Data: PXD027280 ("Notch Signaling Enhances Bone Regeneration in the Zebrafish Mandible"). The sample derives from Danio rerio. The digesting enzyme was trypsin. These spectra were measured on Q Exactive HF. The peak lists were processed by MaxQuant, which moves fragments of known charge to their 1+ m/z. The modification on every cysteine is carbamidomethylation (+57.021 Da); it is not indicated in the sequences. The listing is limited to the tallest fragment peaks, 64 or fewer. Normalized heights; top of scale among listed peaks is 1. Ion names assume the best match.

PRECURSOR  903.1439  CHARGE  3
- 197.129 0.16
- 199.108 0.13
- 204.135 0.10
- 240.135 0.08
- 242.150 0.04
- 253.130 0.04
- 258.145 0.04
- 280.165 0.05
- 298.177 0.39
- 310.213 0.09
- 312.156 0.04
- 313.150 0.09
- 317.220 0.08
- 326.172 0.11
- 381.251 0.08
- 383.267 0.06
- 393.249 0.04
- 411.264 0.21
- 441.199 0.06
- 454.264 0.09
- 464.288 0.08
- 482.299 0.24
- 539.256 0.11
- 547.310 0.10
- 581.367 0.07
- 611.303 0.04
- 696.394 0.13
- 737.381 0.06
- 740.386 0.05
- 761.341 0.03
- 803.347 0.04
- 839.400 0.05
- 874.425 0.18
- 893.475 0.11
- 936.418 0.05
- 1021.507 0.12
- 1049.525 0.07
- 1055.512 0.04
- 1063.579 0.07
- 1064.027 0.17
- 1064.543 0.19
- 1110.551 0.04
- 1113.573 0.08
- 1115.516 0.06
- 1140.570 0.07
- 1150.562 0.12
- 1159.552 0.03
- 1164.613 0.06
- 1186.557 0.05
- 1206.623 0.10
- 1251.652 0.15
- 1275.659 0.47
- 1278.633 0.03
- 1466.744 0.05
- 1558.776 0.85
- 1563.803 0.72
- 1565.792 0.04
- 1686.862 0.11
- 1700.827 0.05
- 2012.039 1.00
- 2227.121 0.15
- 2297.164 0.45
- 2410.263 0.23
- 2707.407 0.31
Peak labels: {"204.135": "y2 +GK", "317.220": "y3 +I", "547.310": "y5 +TE", "1275.659": "y11", "1558.776": "y14 +PGE", "1686.862": "y15 +K", "2012.039": "y18 +PVE", "1064.027": "y19²⁺ +D", "1113.573": "y20²⁺ +V", "2297.164": "y21 +A", "2410.263": "y22 +L", "199.108": "b2 +TP", "298.177": "b3 +V", "411.264": "b4 +L", "482.299": "b5 +A", "581.367": "b6 +V", "696.394": "b7 +D", "1140.570": "y21-NH3²⁺", "280.165": "b3-H2O", "393.249": "b4-H2O", "464.288": "b5-H2O", "383.267": "a4", "197.129": "int PV", "240.135": "int EK-H2O", "242.150": "int QI", "258.145": "int EK", "310.213": "int PVL", "312.156": "int VDP", "326.172": "int PVE", "381.251": "int PVLA", "441.199": "int DPVE", "454.264": "int PVEK"}
ID: TPVLAVDPVEKPGEPENFQITEIGK (almost certain)
Formula: C122H195N29O40
Monoisotopic mass: 2706.4116 Da
From protein: Titin isoform X1 (ttn.1, A0AC58GHJ4)
Position in protein: 12370-12394
Taxon: Danio rerio
Measured neutral mass: 2706.410 Da